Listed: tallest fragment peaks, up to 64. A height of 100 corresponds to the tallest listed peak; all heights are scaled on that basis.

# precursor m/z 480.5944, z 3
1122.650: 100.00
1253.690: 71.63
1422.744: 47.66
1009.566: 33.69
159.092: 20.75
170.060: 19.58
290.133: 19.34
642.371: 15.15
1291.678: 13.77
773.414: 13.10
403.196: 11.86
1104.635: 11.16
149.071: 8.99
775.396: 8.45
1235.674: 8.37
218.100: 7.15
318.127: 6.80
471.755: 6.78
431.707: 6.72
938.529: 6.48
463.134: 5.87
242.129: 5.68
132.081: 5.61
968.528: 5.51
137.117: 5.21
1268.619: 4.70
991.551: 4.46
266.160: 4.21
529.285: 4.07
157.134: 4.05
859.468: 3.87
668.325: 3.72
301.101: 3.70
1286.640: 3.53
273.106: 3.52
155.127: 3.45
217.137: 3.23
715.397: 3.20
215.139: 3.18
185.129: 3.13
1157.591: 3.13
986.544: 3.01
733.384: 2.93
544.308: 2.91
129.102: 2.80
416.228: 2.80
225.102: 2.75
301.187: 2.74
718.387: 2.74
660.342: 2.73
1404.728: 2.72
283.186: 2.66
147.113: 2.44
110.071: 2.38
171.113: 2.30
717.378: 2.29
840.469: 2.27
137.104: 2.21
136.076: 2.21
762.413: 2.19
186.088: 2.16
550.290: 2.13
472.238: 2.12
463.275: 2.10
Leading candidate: WMLAGR(+10)PHPTQK(+8), probability 0.99
Modifications: a heavy SILAC label on R6 and a heavy SILAC label on K12
Elemental formula: C52[13C]12H100N14[15N]6O15S
Precursor error: -0.6 ppm
Cleavages seen: 7 of 11
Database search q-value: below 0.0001
Organism: Homo sapiens
Stretches of unproven order: G5-R6, P7-T10
Assigned peaks:
mz,ion
1122.650,y(10)
1253.690,y(11)
1009.566,y(9)
159.092,imm W
290.133,a(2)
1104.635,y(10)-18
1235.674,y(11)-18
318.127,b(2)
938.529,y(8)
137.117,y(1)-18
1268.619,b(11)-17
991.551,y(9)-18
266.160,y(2)-17
157.134,int LA-28
155.127,y(1)
715.397,y(6)
185.129,int LA
1157.591,b(10)
283.186,y(2)
110.071,imm H
463.275,y(4)-18

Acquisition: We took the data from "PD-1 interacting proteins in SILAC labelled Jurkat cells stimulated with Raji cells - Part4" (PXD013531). The sample originates from Homo sapiens. The sample: strain: Jurkat T cells with heavy-labelled Raji B cells; material: PD-1-OST affinity-purified complexes from cell lysate; extract: Strep-Tactin affinity purification. Proteins were digested with trypsin. Acquisition instrument: Orbitrap Fusion Lumos. Charge deconvolution was applied to those fragments whose charge was readable.